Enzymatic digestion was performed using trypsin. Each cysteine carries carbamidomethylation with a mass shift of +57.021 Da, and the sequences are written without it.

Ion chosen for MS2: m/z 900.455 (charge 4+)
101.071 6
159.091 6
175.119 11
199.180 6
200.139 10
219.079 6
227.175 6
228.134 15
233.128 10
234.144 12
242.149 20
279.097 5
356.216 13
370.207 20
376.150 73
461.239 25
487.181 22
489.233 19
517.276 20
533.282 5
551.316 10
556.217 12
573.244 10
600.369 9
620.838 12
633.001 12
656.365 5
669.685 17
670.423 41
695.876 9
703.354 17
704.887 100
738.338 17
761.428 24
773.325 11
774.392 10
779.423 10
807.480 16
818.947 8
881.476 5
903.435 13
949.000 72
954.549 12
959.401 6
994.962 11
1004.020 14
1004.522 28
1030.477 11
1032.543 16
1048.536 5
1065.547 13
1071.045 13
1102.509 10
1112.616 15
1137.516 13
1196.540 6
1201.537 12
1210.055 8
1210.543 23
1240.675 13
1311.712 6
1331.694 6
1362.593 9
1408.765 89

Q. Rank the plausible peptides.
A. LQQFWAEQGCNIVQPYDIPAGAGTFHPATLLR
Probability: 99%

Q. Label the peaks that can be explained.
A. 101.07 (immonium Q) | 159.09 (immonium W) | 175.12 (y1) | 199.18 (internal LL-CO) | 200.14 (internal NI-CO) | 227.18 (internal LL) | 228.13 (internal NI) | 242.15 (b2) | 279.10 (internal YD) | 370.21 (b3) | 376.15 (internal PYD) | 489.23 (internal PYDI) | 517.28 (b4) | 620.84 (y12++) | 633.00 (y18+++) | 656.37 (y13++) | 670.42 (y6) | 695.88 (y14-H2O++) | 703.35 (b5) | 704.89 (y14++) | 761.43 (y15++) | 774.39 (b6) | 807.48 (y7) | 818.95 (y16++) | 903.44 (b7) | 949.00 (y18++) | 954.55 (y8) | 1004.02 (y19-H2O++) | 1004.52 (y19-NH3++) | 1112.62 (y10) | 1240.68 (y12) | 1311.71 (y13) | 1362.59 (b11) | 1408.77 (y14)

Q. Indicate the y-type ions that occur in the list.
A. y1, y6, y7, y8, y10, y12, y13, y14, y15, y16 and y18.

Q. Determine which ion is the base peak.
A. At m/z 704.887: y14++, corresponding to the last 14 residues (PAGAGTFHPATLLR), charge 2+.